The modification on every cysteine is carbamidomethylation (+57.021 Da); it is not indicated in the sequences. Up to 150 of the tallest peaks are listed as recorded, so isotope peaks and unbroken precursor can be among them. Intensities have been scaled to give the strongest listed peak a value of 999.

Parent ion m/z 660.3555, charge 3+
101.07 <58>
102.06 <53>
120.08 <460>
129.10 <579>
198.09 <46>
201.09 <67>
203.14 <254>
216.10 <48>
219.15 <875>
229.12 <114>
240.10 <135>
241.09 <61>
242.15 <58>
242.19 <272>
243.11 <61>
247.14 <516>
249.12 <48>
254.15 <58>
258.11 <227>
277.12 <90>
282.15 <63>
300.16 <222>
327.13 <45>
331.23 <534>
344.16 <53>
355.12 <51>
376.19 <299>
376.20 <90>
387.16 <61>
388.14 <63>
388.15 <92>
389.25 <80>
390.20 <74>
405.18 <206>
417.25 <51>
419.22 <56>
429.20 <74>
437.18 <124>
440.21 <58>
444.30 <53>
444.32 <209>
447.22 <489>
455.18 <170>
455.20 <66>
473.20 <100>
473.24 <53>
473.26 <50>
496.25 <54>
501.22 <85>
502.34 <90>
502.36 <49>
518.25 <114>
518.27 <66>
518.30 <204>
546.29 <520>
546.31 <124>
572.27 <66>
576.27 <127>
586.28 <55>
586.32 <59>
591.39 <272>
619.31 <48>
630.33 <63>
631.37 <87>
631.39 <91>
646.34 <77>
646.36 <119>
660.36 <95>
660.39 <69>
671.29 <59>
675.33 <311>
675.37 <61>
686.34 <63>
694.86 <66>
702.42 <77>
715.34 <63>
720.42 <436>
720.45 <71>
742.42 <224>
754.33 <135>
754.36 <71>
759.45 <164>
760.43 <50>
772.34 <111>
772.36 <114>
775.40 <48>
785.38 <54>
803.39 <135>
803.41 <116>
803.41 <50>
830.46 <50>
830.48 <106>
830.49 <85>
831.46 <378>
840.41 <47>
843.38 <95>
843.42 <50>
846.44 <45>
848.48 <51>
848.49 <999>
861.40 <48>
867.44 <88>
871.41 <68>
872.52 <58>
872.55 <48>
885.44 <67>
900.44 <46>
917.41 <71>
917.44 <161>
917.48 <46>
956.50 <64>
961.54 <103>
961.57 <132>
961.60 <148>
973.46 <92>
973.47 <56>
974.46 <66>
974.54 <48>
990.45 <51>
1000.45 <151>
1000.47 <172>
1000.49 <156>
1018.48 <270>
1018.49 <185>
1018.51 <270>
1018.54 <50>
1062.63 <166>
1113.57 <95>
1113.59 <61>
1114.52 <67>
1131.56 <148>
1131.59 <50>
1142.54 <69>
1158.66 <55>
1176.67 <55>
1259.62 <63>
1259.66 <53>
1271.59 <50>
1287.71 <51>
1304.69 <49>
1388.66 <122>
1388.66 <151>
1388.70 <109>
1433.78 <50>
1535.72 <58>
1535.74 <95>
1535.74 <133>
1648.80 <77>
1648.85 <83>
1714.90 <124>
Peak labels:
101.07  Q immonium
102.06  E immonium
120.08  F immonium
201.09  internal EA
203.14  y2+
216.10  internal NT
219.15  a2+
229.12  internal VE
240.10  internal EQ-H2O
242.15  internal LQ
242.19  internal LK
243.11  internal QN
247.14  b2+
258.11  internal EQ
300.16  internal VEA
331.23  y3+
344.16  internal QNT
376.19  b3+
389.25  internal FLK
390.20  internal EFL
405.18  internal QEF
429.20  internal EAVE
444.32  y4+
447.22  b4+
473.20  internal EQNT
502.34  internal FLKL
518.30  a5+
546.29  b5+
591.39  y5+
675.33  b6+
702.42  y6-H2O+
720.42  y6+
775.40  a7+
785.38  b7-H2O+
803.39  b7+
830.48  y7-H2O+
831.46  y7-NH3+
848.49  y7+
917.44  b8+
961.57  y8+
1000.47  b9-H2O+
1018.49  b9+
1062.63  y9+
1113.57  b10-H2O+
1114.52  b10-NH3+
1131.56  b10+
1158.66  y10-H2O+
1176.67  y10+
1259.62  b11+
1287.71  y11-NH3+
1388.66  b12+
1433.78  y12+
1535.74  b13+
1648.85  b14+
1714.90  y15-H2O+
Match: FVEAVEQNTLQEFLKLA
P(correct): 99%
Other candidates: none found
Mods: none
Elemental formula: C91H143N21O28
Calculated monoisotopic mass: 1978.0411 Da
Precursor error: +1.8 ppm
Intensity explained: 57%
Cleavages seen: 14 of 16
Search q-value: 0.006
Protein's organism: Homo sapiens
Residues the ladder does not order: F1-V2, L16-A17

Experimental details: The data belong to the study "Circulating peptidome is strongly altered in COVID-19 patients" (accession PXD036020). Species: Homo sapiens. Prep note: protease digestion skipped. The instrument used was Q Exactive Plus.